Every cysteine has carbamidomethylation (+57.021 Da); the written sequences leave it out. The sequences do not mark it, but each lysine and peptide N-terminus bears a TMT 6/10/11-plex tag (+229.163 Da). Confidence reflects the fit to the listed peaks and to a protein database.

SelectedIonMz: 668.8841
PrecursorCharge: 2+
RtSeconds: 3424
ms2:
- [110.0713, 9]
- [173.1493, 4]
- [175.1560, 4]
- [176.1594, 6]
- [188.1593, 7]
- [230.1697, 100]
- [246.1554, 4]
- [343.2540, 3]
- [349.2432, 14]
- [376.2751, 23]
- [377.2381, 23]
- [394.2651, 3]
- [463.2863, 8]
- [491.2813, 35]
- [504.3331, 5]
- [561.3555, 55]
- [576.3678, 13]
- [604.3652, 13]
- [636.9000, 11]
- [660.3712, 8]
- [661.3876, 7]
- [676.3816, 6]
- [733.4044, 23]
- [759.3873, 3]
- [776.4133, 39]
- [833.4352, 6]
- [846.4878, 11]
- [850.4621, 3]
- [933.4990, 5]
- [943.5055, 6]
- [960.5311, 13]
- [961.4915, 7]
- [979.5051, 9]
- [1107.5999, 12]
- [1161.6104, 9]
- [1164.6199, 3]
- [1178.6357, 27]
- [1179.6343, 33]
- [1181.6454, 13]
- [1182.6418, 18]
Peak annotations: 376.2751 y1, 504.3331 y2, 561.3555 y3, 676.3816 y4, 733.4044 y5, 846.4878 y6, 960.5311 y7, 377.2381 b1, 491.2813 b2, 604.3652 b3, 661.3876 b4, 776.4133 b5, 833.4352 b6, 961.4915 b7, 943.5055 y7-NH3, 759.3873 b5-NH3, 349.2432 a1, 463.2863 a2, 576.3678 a3, 933.4990 a7, 660.3712 precursor-NH3 2+, 230.1697 whole tag
ID: FNLGDGQK, probability 0.99
PTMs: only the fixed ones
Calculated monoisotopic mass: 1335.7552 Da
Mass error: -1.2 ppm
Matched intensity: 70%
Bonds covered: 7 of 7
Measured neutral mass: 1335.754 Da

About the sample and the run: The sample comes from Drosophila melanogaster. Recorded for this sample: material: embryos; time: 18-24 h after egg laying; extract: anti-HA immunoprecipitation; mixed conditions: BRWD3-HA IP and Oregon-R control IP, 3 replicates each. Peptides were produced with trypsin as the protease. Data were collected with HCD fragmentation on Orbitrap Fusion.